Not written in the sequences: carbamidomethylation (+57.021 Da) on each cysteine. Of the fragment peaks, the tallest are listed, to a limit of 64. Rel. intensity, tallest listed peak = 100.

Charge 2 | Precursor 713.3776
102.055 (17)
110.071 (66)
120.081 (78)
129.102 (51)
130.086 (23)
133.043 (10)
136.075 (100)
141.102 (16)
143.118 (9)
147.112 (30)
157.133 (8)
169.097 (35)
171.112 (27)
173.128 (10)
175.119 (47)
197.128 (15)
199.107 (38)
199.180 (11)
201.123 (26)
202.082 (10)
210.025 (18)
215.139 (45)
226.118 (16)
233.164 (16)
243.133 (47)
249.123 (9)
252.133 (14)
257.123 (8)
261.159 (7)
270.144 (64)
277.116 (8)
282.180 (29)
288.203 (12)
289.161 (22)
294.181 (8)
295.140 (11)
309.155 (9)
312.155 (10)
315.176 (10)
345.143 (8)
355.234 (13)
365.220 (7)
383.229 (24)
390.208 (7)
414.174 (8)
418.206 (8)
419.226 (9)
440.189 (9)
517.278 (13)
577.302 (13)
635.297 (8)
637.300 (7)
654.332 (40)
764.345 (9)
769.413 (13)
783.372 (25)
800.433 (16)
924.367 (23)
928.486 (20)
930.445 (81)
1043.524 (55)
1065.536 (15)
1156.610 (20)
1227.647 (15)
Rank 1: TPALIFEHVENR
Certainty: firm, 99%
Elemental formula: C64H100N18O19
Calculated mass: 1424.7412 Da
Share of listed intensity explained: 55%
Cleavages seen: 9 of 11
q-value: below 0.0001
From protein: non-specific serine/threonine protein kinase (G4VR11)
Observed mass: 1424.741 Da
Fragment matches:
  930.445 y7
  120.081 imm. F
  110.071 imm. H
  270.144 b3
  1043.524 y8
  175.119 y1
  654.332 y5
  199.107 b2
  169.097 internal-PA
  282.180 internal-PAL
  171.112 a2
  783.372 y6
  383.229 b4
  289.161 y2
  1156.610 y9
  102.055 imm. E
  141.102 internal-PA-CO
  233.164 internal-IF-CO
  1227.647 y10
  252.133 b3-H2O
  355.234 a4
  249.123 internal-FE-CO
  414.174 internal-FEH
  418.206 y3
  277.116 internal-FE
  637.300 y5-NH3
  365.220 b4-H2O
  261.159 internal-IF
Probably co-isolated: LEFLCETDTNGK (2+, m/z 713.82): y1 147.112, b2 243.133, y4 419.226, y6 635.297, y7 764.345, y8 924.367

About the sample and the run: The material is from Schistosoma mansoni. Recorded for this sample: material: male head; time: adult, 45 days after mouse infection; sex: male. Protein cleavage by trypsin.